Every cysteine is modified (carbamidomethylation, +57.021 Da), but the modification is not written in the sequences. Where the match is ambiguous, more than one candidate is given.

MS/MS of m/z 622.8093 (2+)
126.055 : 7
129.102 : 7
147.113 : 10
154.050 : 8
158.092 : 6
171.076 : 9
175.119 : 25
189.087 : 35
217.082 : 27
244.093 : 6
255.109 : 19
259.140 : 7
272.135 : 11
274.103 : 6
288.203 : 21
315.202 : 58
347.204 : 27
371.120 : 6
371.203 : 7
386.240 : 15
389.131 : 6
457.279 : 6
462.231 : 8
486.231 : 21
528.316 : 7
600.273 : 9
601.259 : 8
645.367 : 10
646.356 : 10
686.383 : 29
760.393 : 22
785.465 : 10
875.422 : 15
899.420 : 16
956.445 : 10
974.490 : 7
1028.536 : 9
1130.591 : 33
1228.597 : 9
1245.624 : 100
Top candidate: SEGDAVSAAAAPAK - 0.99
Modified residues: none
Monoisotopic mass: 1243.6044 Da
Explained intensity: 35%
Cleavages seen: 9 of 13
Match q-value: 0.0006
Order not shown by the fragments: S1-E2, A5-V6, S7-A8, P12-A13
Peak identities:
315.202,y3
189.087,a2
686.383,y8
217.082,b2
386.240,y4
147.113,y1
1028.536,y12
528.316,y6
129.102,y1-H2O
244.093,internal-GDA
274.103,b3
457.279,y5
371.120,b4-H2O
389.131,b4

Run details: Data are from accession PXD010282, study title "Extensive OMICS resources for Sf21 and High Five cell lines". Species in the dataset: Spodoptera frugiperda and Trichoplusia ni. Conditions of this sample: strain: Sf21; material: cells; extract: tryptic peptides, high pH reversed-phase prefractionated; method: MaxQuant Andromeda peak list, HCD FTMS. The peptides come from proteins digested with trypsin. Fragments with a clear isotope pattern were recalculated as singly charged ions.